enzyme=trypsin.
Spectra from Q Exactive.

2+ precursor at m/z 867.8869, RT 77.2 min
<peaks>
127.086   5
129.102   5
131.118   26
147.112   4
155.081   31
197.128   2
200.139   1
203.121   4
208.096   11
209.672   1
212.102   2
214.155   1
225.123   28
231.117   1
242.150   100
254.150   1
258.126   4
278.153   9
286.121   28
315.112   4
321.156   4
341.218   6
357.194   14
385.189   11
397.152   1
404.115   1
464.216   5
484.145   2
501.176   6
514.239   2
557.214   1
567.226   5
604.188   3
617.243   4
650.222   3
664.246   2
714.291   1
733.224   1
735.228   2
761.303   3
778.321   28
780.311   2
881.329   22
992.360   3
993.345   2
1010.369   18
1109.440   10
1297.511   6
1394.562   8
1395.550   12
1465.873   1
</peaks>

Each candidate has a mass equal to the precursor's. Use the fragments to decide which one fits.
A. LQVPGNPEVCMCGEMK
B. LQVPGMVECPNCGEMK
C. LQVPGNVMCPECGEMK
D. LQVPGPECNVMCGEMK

The answer is LQVPGMVECPNCGEMK, option B. Count of matched b and y ions: 8 for A, 12 for B, 8 for C and 8 for D.

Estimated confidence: high
Annotated peaks:
| m/z | ion |
|---|---|
| 242.150 | b2 |
| 155.081 | internal PG |
| 225.123 | b2-NH3 |
| 286.121 | internal PGM |
| 778.321 | y7 |
| 881.329 | y8 |
| 1010.369 | y9 |
| 385.189 | internal VPGM |
| 1109.440 | y10 |
| 278.153 | y2 |
| 1394.562 | y13 |
| 1297.511 | y12 |
| 501.176 | internal PNCGE |
| 341.218 | b3 |
| 129.102 | y1-H2O |
| 464.216 | y4 |
| 127.086 | internal PG-CO |
| 567.226 | y5 |
| 203.121 | internal MV-CO |
| 315.112 | internal CPN |
| 617.243 | internal PGMVEC |
| 147.112 | y1 |
| 992.360 | y9-H2O |
| 212.102 | internal PN |
| 664.246 | y6-NH3 |
| 993.345 | y9-NH3 |
| 197.128 | internal VP |
| 254.150 | internal VPG |
| 231.117 | internal MV |
| 214.155 | a2 |